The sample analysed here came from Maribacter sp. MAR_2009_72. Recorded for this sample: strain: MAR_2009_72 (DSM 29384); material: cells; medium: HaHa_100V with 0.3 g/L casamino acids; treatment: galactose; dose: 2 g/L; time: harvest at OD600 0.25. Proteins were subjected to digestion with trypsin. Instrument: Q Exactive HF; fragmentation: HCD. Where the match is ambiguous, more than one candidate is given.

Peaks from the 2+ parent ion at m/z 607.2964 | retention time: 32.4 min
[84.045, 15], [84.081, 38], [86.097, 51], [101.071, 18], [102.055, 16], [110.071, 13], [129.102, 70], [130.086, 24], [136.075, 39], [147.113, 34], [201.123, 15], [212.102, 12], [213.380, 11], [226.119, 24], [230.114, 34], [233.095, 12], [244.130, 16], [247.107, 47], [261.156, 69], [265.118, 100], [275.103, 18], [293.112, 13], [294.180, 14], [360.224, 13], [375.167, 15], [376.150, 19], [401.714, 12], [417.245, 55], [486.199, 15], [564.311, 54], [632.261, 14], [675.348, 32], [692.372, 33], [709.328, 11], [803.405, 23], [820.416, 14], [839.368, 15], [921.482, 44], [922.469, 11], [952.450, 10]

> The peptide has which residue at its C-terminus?
That is lysine (K).

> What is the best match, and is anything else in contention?
EYTQQFGVNK - almost certain, 99%

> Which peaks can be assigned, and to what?
147.113 y1 | 261.156 y2 | 360.224 y3 | 417.245 y4 | 564.311 y5 | 692.372 y6 | 921.482 y8 | 293.112 b2 | 129.102 y1-H2O | 130.086 y1-NH3 | 244.130 y2-NH3 | 675.348 y6-NH3 | 803.405 y7-NH3 | 275.103 b2-H2O | 376.150 b3-H2O | 632.261 b5-H2O | 102.055 a1 | 265.118 a2 | 212.102 TQ-H2O internal | 230.114 TQ internal | 84.045 E-H2O immonium | 84.081 K-NH3 immonium | 101.071 Q immonium | 136.075 Y immonium